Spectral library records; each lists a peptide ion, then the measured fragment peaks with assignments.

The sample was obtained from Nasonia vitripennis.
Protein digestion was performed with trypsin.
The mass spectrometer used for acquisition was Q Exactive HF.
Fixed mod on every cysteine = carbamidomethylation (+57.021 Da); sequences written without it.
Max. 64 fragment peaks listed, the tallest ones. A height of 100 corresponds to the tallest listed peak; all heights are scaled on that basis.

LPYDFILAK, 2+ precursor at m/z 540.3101
84.081 <8%> <immonium K-17>
86.097 <100%> <immonium L/I>
110.071 <1%>
120.081 <6%> <immonium F>
126.055 <2%>
129.102 <25%> <y_1-18>
130.086 <10%> <y_1-17>
136.075 <10%> <immonium Y>
147.112 <24%> <y_1>
175.118 <4%>
183.149 <25%> <a_2>
185.164 <9%>
187.143 <2%>
199.180 <8%> <int(IL-28)>
200.139 <5%> <y_2-18>
201.123 <1%> <y_2-17>
211.144 <15%> <b_2>
213.159 <5%>
218.149 <18%> <y_2>
225.123 <5%>
227.174 <4%> <int(IL)>
228.133 <1%>
233.128 <37%> <int(PY-28)>
243.133 <5%>
261.122 <11%> <int(PY)>
261.154 <1%>
263.102 <2%> <int(DF)>
279.095 <3%> <int(YD)>
299.169 <1%>
302.462 <3%>
331.232 <13%> <y_3>
333.187 <1%>
341.142 <1%>
342.202 <4%>
376.144 <12%>
376.188 <3%> <int(DFI)>
426.165 <7%> <int(YDF)>
444.316 <6%> <y_4>
446.272 <4%>
471.293 <1%>
483.767 <84%> <y_8^2>
489.264 <4%>
495.220 <4%>
511.255 <3%>
523.219 <9%> <int(PYDF)>
547.317 <7%>
560.302 <3%>
584.333 <15%>
591.384 <13%> <y_5>
608.307 <5%> <a_5>
636.300 <12%> <b_5>
640.874 <1%>
652.330 <2%>
660.391 <4%>
706.411 <39%> <y_6>
721.388 <4%> <a_6>
749.384 <8%> <b_6>
813.471 <3%>
820.419 <3%>
842.465 <1%>
869.473 <44%> <y_7>
871.466 <3%>
941.567 <3%>
966.524 <18%> <y_8>
Match confidence: 0.99

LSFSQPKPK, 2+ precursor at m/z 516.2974
72.081 <31%>
74.061 <8%>
84.045 <9%> <immonium Q-17>
84.081 <41%> <immonium K-17>
86.092 <3%>
86.097 <100%> <immonium L/I>
88.040 <4%>
101.072 <14%> <immonium Q>
102.055 <10%>
110.071 <30%>
112.088 <3%>
120.081 <59%> <immonium F>
129.102 <76%> <y_1-18>
129.113 <3%>
130.086 <12%> <y_1-17>
136.076 <38%>
147.113 <26%> <y_1>
155.118 <9%>
158.092 <5%>
173.129 <47%> <a_2>
175.119 <28%>
183.148 <8%>
185.166 <3%>
189.087 <4%>
197.129 <3%>
200.139 <3%>
201.123 <31%> <b_2>
207.113 <13%> <int(SF-28)>
209.104 <4%>
211.145 <4%>
212.103 <3%>
216.097 <3%> <int(SQ)>
223.107 <17%>
226.155 <40%> <y_2-18>
228.135 <4%>
235.109 <9%> <int(SF)>
244.165 <34%> <y_2>
251.104 <3%>
257.162 <8%>
260.196 <7%>
271.177 <3%>
302.459 <3%>
303.178 <9%>
330.180 <4%> <b_3-18>
402.243 <4%>
416.237 <14%> <y_7^2>
459.757 <14%> <y_8^2>
469.313 <36%> <y_4>
498.295 <4%>
499.298 <17%>
507.282 <9%>
507.742 <3%>
513.317 <4%>
536.273 <4%>
580.345 <10%> <y_5-17>
684.408 <29%> <y_6>
687.419 <4%>
742.422 <3%>
780.344 <4%>
789.380 <3%>
802.434 <4%>
831.474 <26%> <y_7>
918.505 <17%> <y_8>
919.524 <7%>
Match confidence: 0.99

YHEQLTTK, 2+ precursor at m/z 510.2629
72.081 <9%>
74.061 <4%> <immonium T>
77.828 <2%>
84.045 <4%> <immonium E-18>
84.081 <33%> <immonium K-17>
86.097 <20%> <immonium L/I>
101.071 <2%> <immonium Q>
101.108 <3%> <immonium K>
102.055 <10%> <immonium E>
110.072 <28%> <immonium H>
124.354 <2%>
129.102 <68%> <y_1-18>
129.113 <2%>
130.086 <21%> <y_1-17>
136.076 <29%> <immonium Y>
147.113 <42%> <y_1>
166.061 <18%>
173.092 <8%>
175.119 <10%>
201.087 <4%>
226.119 <3%>
228.113 <4%>
230.148 <4%> <y_2-18>
248.161 <22%> <y_2>
249.159 <12%>
258.108 <3%> <int(EQ)>
267.110 <3%> <int(HE)>
273.135 <26%> <a_2>
277.153 <3%>
284.103 <26%>
301.130 <82%> <b_2>
349.206 <14%> <y_3>
369.258 <3%>
387.130 <2%>
406.706 <3%>
419.724 <10%> <y_7-18^2>
428.730 <100%> <y_7^2>
430.171 <12%> <b_3>
444.280 <4%> <y_4-18>
462.295 <4%> <y_4>
492.739 <9%>
493.296 <3%>
501.251 <11%> <p-18^2>
503.256 <3%>
558.228 <4%> <b_4>
573.322 <7%> <y_5-17>
590.346 <11%> <y_5>
643.322 <8%> <a_5>
661.346 <3%>
662.352 <3%>
671.309 <4%> <b_5>
701.377 <9%> <y_6-18>
709.866 <7%>
719.393 <66%> <y_6>
723.411 <3%>
742.386 <4%>
754.356 <3%> <b_6-18>
856.450 <4%> <y_7>
Match confidence: 0.99

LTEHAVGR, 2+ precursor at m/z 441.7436
72.081 <2%> <immonium V>
74.061 <3%> <immonium T>
84.081 <61%>
86.097 <42%> <immonium L/I>
86.102 <2%>
101.107 <8%>
102.055 <5%> <immonium E>
110.071 <16%> <immonium H>
129.102 <100%>
130.086 <12%>
136.075 <2%>
142.123 <6%>
147.113 <23%>
152.107 <3%>
169.133 <5%>
175.119 <5%> <y_1>
186.123 <8%>
187.144 <17%> <a_2>
197.128 <19%> <b_2-18>
197.164 <13%>
199.180 <2%>
215.116 <2%> <y_2-17>
215.139 <13%> <b_2>
215.255 <2%>
225.160 <7%>
232.139 <10%> <y_2>
239.114 <3%> <int(EH-28)>
242.187 <7%>
248.160 <2%>
249.099 <5%> <int(EH-18)>
267.108 <6%> <int(EH)>
270.156 <50%> <y_5^2>
270.185 <2%>
299.208 <2%>
325.222 <3%>
325.671 <18%> <y_6-18^2>
331.208 <15%> <y_3>
334.677 <16%> <y_6^2>
343.233 <21%>
355.267 <5%>
368.155 <2%> <int(TEH)>
376.194 <3%> <y_7-18^2>
377.761 <2%>
385.200 <42%> <y_7^2>
390.193 <8%>
402.246 <41%> <y_4>
419.730 <2%>
432.238 <2%>
432.736 <15%> <p-18^2>
432.805 <7%>
433.298 <16%>
453.243 <5%>
495.331 <2%>
520.283 <3%>
528.348 <15%>
539.304 <34%> <y_5>
540.386 <2%>
552.278 <2%> <b_5>
634.333 <5%>
641.434 <30%>
668.345 <19%> <y_6>
754.512 <12%>
769.392 <5%> <y_7>
770.407 <2%>
Match confidence: 0.99

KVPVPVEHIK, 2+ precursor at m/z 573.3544
84.044 <5%> <immonium E-18>
84.081 <19%> <immonium K-17>
86.097 <11%> <immonium L/I>
88.040 <2%>
89.071 <5%>
101.071 <1%>
101.107 <1%> <a_1>
102.056 <9%> <immonium E>
110.072 <7%> <immonium H>
129.102 <100%> <y_1-18>
130.086 <4%> <y_1-17>
136.075 <6%>
147.113 <11%> <y_1>
155.080 <2%>
158.092 <3%>
169.133 <23%>
173.091 <3%>
175.119 <6%>
183.076 <5%>
183.149 <6%>
197.128 <16%>
200.103 <6%>
203.120 <1%>
210.159 <3%> <b_2-18>
211.142 <1%> <b_2-17>
218.147 <3%>
226.154 <1%>
228.170 <8%> <b_2>
240.132 <1%>
242.185 <1%> <y_2-18>
243.134 <1%>
244.164 <4%>
252.154 <5%>
302.513 <1%>
331.232 <1%>
356.217 <1%>
359.204 <7%>
361.712 <13%> <y_6^2>
397.254 <2%> <y_3>
413.162 <1%>
459.773 <5%> <y_8^2>
460.254 <7%>
463.225 <1%>
526.292 <1%> <y_4>
552.268 <1%>
565.277 <2%>
576.307 <4%>
656.310 <2%>
659.345 <3%> <int(PVPVEH)>
692.337 <2%>
695.854 <1%>
718.333 <1%>
722.418 <42%> <y_6>
726.374 <1%>
727.358 <6%>
727.844 <1%>
759.355 <3%>
772.429 <6%>
800.467 <7%>
914.396 <1%>
918.540 <39%> <y_8>
920.533 <4%>
1017.588 <1%>
Match confidence: 0.99